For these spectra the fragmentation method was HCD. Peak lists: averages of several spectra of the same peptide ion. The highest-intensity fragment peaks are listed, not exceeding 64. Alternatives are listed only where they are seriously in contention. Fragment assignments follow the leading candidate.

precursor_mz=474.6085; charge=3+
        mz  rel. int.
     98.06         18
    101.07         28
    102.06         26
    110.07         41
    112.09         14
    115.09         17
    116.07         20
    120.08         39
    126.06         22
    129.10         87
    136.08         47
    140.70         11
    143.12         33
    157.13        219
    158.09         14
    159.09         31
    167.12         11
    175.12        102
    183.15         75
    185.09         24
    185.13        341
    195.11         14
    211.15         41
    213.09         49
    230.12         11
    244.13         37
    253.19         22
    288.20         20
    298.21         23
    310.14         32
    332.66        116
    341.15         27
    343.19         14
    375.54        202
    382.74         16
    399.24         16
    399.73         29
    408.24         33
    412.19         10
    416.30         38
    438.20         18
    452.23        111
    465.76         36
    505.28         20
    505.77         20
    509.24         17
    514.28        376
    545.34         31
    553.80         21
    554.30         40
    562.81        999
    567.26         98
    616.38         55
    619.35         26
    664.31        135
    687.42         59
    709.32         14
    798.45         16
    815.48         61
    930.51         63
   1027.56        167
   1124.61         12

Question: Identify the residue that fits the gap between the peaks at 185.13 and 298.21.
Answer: Spacing 113.08 -> leucine or isoleucine (L/I), residue mass 113.08.

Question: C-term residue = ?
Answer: R, arginine.

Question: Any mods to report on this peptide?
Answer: No, none.

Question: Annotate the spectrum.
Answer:
y1 +R 175.12
y2 +L 288.20
y3 +K 416.30
y4 +E 545.34
y5 +A 616.38
y6 +A 687.42
y7 +Q 815.48
y7++ 408.24
y8 +D 930.51
y8++ 465.76
y9 +P 1027.56
y9++ 514.28
y10 +P 1124.61
y10++ 562.81
y10+++ 375.54
y11++ +L 619.35
b2 +LA 185.13
b3 +L 298.21
y1-NH3 158.09
y7-NH3 798.45
y7-H2O++ 399.24
y7-NH3++ 399.73
y9-H2O++ 505.28
y9-NH3++ 505.77
y10-H2O++ 553.80
y10-NH3++ 554.30
b2-H2O 167.12
a2 157.13
int(LP-CO) 183.15
int(PD-CO) 185.09
int(PP) 195.11
int(LP) 211.15
int(PD) 213.09
int(PPD) 310.14
int(PDQ) 341.15
int(PDQA) 412.19
int(PPDQ) 438.20
int(PPDQA) 509.24
Imm-Q 101.07
Imm-E 102.06
Imm-R-NH3 112.09

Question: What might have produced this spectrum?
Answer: LALPPDQAAEKLR
Reliability: 99%